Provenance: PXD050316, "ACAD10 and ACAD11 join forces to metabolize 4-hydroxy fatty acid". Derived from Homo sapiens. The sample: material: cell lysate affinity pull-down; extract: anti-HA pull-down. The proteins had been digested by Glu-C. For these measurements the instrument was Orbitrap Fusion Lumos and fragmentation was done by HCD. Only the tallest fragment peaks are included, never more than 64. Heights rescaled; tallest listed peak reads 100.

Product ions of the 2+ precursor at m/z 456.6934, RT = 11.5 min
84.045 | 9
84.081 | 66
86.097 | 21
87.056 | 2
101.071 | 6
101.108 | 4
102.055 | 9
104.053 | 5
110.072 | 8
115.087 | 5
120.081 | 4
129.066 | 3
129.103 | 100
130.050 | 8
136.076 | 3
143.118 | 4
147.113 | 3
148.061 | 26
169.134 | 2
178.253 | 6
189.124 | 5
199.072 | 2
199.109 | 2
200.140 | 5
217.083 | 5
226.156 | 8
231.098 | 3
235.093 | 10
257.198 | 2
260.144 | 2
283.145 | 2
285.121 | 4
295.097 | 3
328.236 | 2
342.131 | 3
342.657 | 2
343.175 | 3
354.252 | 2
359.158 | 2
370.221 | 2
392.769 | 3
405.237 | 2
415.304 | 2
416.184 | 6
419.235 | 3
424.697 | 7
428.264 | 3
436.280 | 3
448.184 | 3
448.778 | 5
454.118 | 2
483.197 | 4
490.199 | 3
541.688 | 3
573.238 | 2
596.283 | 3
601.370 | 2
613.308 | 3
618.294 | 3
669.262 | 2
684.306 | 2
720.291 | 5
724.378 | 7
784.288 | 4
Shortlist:
1) KDDMKM[Oxidation]E (0.90)
PTMs: oxidation on M6
Mass error: -0.7 ppm
Share of listed intensity explained: 37%
Bonds covered: 6 of 6
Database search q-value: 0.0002
Protein match: Protein LLP homolog (LLPH, Q9BRT6)
Protein positions: 70-76
Species: Homo sapiens
Ions assigned:
imm. E-18: 84.045
imm. K-17: 84.081
a(1): 101.108
imm. E: 102.055
imm. M: 104.053
y(1)-18: 130.050
y(1): 148.061
y(2)-64: 231.098
y(2): 295.097
b(3)-17: 342.131
b(3): 359.158
p-64(2+): 424.697
p-17(2+): 448.184
b(4): 490.199
b(5): 618.294
y(5): 669.262
y(6)-64: 720.291
y(6): 784.288